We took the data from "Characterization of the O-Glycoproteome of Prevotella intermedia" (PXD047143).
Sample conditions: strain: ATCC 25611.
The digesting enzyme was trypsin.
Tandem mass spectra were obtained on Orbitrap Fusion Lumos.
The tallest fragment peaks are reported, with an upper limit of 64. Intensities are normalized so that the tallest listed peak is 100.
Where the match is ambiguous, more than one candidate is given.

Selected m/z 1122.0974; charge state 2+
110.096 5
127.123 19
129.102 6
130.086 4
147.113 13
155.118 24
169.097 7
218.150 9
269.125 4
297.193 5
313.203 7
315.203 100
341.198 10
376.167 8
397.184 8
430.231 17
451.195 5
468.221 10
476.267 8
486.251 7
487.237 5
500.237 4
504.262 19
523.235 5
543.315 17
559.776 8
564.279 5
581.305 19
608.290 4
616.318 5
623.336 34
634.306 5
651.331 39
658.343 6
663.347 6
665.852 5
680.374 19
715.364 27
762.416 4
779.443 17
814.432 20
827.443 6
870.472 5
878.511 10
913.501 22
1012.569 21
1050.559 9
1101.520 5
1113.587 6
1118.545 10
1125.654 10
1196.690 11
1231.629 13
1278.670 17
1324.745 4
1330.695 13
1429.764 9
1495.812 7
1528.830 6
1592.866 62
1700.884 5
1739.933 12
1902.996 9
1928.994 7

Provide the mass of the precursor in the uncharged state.
With 1.00728 as the proton mass, (m/z − 1.00728) × 2 = 2242.180 Da.

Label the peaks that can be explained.
y1 (147.113), y2 (218.150), y3 (315.203), y4 (430.231), y5 (543.315), y6 (658.343), y7 (715.364), y8 (814.432), y9 (913.501), y10 (1012.569), y11 (1125.654), y12 (1196.690), y13 (1324.745), y15 (1495.812), y16 (1592.866), y17 (1739.933), y17^2 (870.472), y18 (1902.996), b1 (155.118), b2 (341.198), b3 (504.262), b4 (651.331), b9 (1118.545), b10 (1231.629), b10^2 (616.318), b11 (1330.695), b11^2 (665.852), b12 (1429.764), b13 (1528.830), b15 (1700.884), b17 (1928.994), y1-H2O (129.102), y1-NH3 (130.086), y3-H2O (297.193), b3-H2O (486.251), b3-NH3 (487.237), b4-NH3 (634.306), b9-NH3 (1101.520), a1 (127.123), a2 (313.203), a3 (476.267), a4 (623.336), precursor-NH3^2 (1113.587), internal PA (169.097), internal PGN (269.125), internal PGNQ (397.184), internal PGNQA (468.221), internal PGNQAI (581.305)

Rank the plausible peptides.
[Delta:H(2)C(2)]-KWYFPGNQAIVVVGDIDPAK, probability 90%

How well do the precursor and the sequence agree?
Referenced to the computed m/z of 1122.0966, the error is +0.7 ppm.